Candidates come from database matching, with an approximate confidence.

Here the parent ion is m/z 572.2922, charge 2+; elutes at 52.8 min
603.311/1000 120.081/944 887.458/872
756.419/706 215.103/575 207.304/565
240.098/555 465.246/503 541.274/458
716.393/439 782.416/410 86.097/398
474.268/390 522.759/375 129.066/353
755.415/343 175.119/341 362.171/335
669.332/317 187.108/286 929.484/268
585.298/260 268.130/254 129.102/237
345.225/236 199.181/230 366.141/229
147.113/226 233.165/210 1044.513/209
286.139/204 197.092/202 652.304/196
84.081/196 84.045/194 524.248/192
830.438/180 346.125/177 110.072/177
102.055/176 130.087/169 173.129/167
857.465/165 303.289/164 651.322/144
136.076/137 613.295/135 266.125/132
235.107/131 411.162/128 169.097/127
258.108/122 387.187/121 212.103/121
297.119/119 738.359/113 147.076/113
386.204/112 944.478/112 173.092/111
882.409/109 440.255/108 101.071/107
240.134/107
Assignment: VDFLQHQEK
How sure: firm
Modified residues: none
Molecular formula: C51H78N14O16
Error: -1.9 ppm
Cleavages seen: 6 of 8
Source protein: RNA-binding protein 26 (Rbm26, Q6NZN0)
Position in protein: 95-103
Fragment matches: y1+ 147.113, y4+ 541.274, y5+ 669.332, y6+ 782.416, y7+ 929.484, y7++ 465.246, y8+ 1044.513, y8++ 522.759, b2+ 215.103, b3+ 362.171, b5+ 603.311, y1-H2O+ 129.102, y1-NH3+ 130.087, y3-H2O+ 386.204, y3-NH3+ 387.187, y4-NH3+ 524.248, y5-H2O+ 651.322, y5-NH3+ 652.304, b2-H2O+ 197.092, b5-H2O+ 585.298, a2+ 187.108, int. QE-H2O 240.098, int. QE 258.108, int. QH 266.125, imm E-H2O 84.045, imm K-NH3 84.081, imm L/I 86.097, imm Q 101.071, imm E 102.055, imm H 110.072, imm F 120.081

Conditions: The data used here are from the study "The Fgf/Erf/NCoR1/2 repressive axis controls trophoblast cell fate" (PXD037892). The sample material stems from Mus musculus. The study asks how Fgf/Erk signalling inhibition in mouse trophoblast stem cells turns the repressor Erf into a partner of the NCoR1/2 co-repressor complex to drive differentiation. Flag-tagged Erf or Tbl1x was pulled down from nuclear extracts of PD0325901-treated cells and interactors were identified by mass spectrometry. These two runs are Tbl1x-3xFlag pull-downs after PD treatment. The sample: strain: TSGFP trophoblast stem cell line; material: trophoblast stem cells; genotype: Tbl1x-3xFlag overexpression; treatment: PD0325901; dose: 3 µM; extract: anti-FLAG co-immunoprecipitation of nuclear extract, on-bead digest; method: Q Exactive HF. The protease here was trypsin. MS/MS fragmentation: HCD.